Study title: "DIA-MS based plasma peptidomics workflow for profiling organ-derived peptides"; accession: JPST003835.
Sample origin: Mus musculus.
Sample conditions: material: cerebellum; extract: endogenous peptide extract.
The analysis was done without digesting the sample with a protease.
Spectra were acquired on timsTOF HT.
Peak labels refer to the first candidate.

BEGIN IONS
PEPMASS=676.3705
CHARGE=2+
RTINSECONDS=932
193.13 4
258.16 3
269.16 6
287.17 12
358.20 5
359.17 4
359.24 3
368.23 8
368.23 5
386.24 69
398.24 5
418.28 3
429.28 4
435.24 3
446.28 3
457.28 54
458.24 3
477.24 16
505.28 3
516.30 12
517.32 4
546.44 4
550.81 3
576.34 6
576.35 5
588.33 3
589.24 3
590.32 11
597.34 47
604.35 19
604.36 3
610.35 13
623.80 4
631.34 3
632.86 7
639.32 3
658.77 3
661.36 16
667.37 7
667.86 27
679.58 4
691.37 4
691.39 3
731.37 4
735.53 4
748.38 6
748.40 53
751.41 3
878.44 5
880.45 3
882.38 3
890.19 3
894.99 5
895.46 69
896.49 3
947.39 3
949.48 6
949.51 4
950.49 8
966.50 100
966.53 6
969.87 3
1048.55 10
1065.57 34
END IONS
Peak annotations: {"477.24": "y4", "590.32": "y5", "661.36": "y6", "748.40": "y7", "895.46": "y8", "966.50": "y9", "1065.57": "y10", "597.34": "y11 2+", "632.86": "y12 2+", "287.17": "b3", "386.24": "b4", "457.28": "b5", "604.35": "b6", "691.37": "b7", "516.30": "b10 2+", "610.35": "b12 2+", "731.37": "y7-NH3", "878.44": "y8-NH3", "949.48": "y9-NH3", "1048.55": "y10-NH3", "588.33": "y11-H2O 2+", "269.16": "b3-H2O", "368.23": "b4-H2O", "550.81": "b11-H2O 2+", "429.28": "a5", "576.35": "a6", "667.37": "parent-H2O 2+", "667.86": "parent-NH3 2+", "446.28": "int KVAF"}
Possible peptides:
- SAKVAFSAIRSTN (secure, 99%)
Mods: none | Formula: C58H98N18O19 | Mass error: +0.7 ppm | Bond coverage: 11 of 12 | Protein's organism: Mus musculus | Stretches of unproven order: S11-T12